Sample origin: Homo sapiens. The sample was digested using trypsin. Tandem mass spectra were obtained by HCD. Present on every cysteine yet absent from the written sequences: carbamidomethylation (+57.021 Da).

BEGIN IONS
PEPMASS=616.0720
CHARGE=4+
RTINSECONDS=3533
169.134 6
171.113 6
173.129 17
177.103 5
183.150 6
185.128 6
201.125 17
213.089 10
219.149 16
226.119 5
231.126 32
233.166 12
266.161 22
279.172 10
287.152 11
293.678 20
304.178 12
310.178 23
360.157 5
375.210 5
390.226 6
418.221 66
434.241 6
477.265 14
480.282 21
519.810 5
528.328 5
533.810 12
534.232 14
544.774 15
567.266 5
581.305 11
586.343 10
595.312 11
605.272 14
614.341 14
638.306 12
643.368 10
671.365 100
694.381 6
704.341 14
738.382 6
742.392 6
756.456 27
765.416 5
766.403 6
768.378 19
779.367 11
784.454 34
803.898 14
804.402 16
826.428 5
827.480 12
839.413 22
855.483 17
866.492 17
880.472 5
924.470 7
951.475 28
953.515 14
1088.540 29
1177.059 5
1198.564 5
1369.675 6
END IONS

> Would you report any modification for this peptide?
No, nothing to report.

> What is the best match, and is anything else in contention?
FRNPVGIAAGFDKHGEAVDGLYK (prob. 0.99)

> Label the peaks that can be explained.
310.178 y2, 480.282 y4, 595.312 y5, 694.381 y6, 765.416 y7, 951.475 y9, 1088.540 y10, 544.774 y10^2, 768.378 y14^2, 803.898 y15^2, 839.413 y16^2, 924.470 y18^2, 304.178 b2, 418.221 b3, 614.341 b5, 671.365 b6, 784.454 b7, 855.483 b8, 287.152 b2-NH3, 390.226 a3, 643.368 a6, 756.456 a7, 171.113 int(GI), 185.128 int(IA), 266.161 int(KH), 804.402 y15^2 13C

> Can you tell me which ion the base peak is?
It is b6 at m/z 671.365: the first 6 residues (FRNPVG), charge 1+.

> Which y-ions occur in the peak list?
y2, y4, y5, y6, y7, y9, y10, y14, y15, y16 and y18.

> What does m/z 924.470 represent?
The signal at m/z 924.470 is annotated y18^2: the last 18 residues (GIAAGFDKHGEAVDGLYK), charge 2+.

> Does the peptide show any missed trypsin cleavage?
2 skipped, after R2 and K13.